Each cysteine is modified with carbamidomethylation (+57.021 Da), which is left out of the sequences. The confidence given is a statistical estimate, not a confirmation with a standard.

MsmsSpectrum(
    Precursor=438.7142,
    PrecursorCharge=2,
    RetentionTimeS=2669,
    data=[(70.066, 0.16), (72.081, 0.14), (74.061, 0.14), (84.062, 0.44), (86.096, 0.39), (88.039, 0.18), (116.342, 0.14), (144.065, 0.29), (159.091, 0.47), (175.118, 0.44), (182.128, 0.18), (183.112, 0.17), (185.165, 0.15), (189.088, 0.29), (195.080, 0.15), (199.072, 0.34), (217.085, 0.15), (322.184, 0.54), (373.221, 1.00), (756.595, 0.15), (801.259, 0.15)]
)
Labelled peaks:
* 70.066 = Imm-P
* 74.061 = Imm-T
* 88.039 = a1
* 159.091 = Imm-W
* 175.118 = y1
* 189.088 = a2
* 199.072 = b2-H2O
* 217.085 = b2
* 373.221 = y3
ID: DTTWPTR 50%; alternatively something unlisted 50%
Observed mass: 875.414 Da

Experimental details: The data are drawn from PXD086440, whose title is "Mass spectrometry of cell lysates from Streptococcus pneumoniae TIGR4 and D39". Species listed for the study: Streptococcus pneumoniae TIGR4 and Streptococcus pneumoniae D39. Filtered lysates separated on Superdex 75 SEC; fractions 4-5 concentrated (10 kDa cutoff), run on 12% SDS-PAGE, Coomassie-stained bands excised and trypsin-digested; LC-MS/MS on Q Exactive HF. Protein cleavage by trypsin. Measured on Q Exactive HF.